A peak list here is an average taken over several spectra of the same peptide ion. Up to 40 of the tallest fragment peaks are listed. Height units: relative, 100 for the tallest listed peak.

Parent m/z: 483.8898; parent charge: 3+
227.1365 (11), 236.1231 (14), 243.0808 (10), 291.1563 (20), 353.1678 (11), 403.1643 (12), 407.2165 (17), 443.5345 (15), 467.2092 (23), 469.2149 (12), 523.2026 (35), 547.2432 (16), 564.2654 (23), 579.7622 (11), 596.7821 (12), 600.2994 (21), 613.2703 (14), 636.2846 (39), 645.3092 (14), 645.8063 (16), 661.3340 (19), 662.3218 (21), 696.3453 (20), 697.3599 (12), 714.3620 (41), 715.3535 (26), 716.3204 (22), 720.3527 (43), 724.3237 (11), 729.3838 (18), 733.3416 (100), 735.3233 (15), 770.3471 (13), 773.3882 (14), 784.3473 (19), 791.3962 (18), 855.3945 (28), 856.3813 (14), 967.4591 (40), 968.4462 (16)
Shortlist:
1. C[Carbamidomethyl]PPQPHPLGMC[Carbamidomethyl]R (high, 99%)
PTMs: carbamidomethylation on C1 and carbamidomethylation on C11; Formula: C60H96N20O16S3; Theoretical neutral mass: 1448.6475 Da; Explained intensity: 34%; Cleavages seen: 6 of 11; Order taken from the database: P3-Q4, P5-H6, G9-R12
Ions assigned: y4+ (523.2026); y10++ (596.7821); y5+ (636.2846); y11++ (645.3092); y11++ isotope (645.8063); y6-NH3+ (716.3204); y6+ (733.3416); y8+ (967.4591); y8+ isotope (968.4462)

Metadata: Taxon: Zea mays. Fragmented by CID.